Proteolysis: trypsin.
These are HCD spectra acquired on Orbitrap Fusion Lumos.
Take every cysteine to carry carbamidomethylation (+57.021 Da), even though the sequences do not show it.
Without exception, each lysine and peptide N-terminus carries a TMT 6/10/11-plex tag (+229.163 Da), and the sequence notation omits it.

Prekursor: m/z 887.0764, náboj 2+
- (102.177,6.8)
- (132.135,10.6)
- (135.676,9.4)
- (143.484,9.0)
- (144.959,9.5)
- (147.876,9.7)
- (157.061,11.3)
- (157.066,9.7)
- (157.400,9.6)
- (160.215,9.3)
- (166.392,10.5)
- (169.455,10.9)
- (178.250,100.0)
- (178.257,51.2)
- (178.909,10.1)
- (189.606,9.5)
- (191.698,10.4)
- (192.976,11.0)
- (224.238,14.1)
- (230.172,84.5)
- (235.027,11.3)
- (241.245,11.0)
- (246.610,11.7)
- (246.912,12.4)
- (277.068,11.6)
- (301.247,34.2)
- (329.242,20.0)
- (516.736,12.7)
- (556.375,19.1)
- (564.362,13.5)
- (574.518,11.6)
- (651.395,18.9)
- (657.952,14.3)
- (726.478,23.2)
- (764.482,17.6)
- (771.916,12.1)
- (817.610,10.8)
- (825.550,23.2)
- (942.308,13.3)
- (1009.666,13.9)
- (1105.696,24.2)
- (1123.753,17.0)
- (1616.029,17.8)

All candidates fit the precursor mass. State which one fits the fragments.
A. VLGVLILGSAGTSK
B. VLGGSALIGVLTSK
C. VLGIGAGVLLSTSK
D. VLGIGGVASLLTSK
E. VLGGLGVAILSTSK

E - VLGGLGVAILSTSK. Per candidate, the matched b and y ions number 2 for A, 3 for B, 5 for C, 4 for D and 8 for E.

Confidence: secure, 99%
Ion assignments: 230.172 (tag ion) | 301.247 (a1) | 329.242 (b1) | 556.375 (b4) | 564.362 (y3) | 651.395 (y4) | 726.478 (b6) | 764.482 (y5) | 825.550 (b7) | 1009.666 (b9)